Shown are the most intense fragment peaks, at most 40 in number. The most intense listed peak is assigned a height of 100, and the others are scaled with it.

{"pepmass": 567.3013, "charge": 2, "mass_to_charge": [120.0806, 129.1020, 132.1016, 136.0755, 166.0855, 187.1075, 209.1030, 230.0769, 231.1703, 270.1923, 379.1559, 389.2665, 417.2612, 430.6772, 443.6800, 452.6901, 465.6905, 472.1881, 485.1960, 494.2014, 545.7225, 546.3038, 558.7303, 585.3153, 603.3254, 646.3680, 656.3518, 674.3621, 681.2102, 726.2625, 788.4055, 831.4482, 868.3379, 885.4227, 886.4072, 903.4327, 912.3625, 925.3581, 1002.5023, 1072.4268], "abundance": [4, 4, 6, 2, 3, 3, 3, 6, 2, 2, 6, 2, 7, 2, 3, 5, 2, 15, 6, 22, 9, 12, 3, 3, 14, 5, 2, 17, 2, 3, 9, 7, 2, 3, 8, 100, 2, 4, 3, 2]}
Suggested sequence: RIFEGANDVL
How sure: near certain
Modified residues: none; Error: +0.3 ppm; Matched intensity: 65%; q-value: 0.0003; Protein: Very long-chain specific acyl-CoA dehydrogenase, mitochondrial (acdh-12, Q19057); Protein's organism: Caenorhabditis elegans
Assigned peaks: y1 (132.1016) | y2 (231.1703) | b2 (270.1923) | b3 (417.2612) | b4 (546.3038) | b5 (603.3254) | b6 (674.3621) | b7 (788.4055) | b8 (903.4327) | b9 (1002.5023) | b5-H2O (585.3153) | b6-H2O (656.3518) | b8-H2O (885.4227) | b8-NH3 (886.4072) | a3 (389.2665) | a6 (646.3680) | internal ND (230.0769) | imm(F) (120.0806)

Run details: Sample: Caenorhabditis elegans. The study asks whether the disordered C-terminal domain of the synaptonemal complex protein SYP-4 carries phosphorylation sites that regulate meiotic crossovers in C. elegans. HA-tagged SYP-4 was immunoprecipitated from meiotic nuclei of synchronised young adults (three biological replicates; two trypsin-digested, one chymotrypsin-digested) and analysed for phosphosites. There are no treatment or genotype comparisons. Sample details: strain: syp-4::ha(ie29); gfp::cosa-1(meIs8); genotype: HA-tagged SYP-4, GFP-tagged COSA-1; material: meiotic nuclei from germline; time: young adult (48 hours after L1); medium: peptone-enriched nematode growth medium with E. coli OP50; treatment: bait: anti-HA antibody (SYP-4::HA); extract: anti-HA immunoprecipitation, in-gel digestion. Digested with chymotrypsin.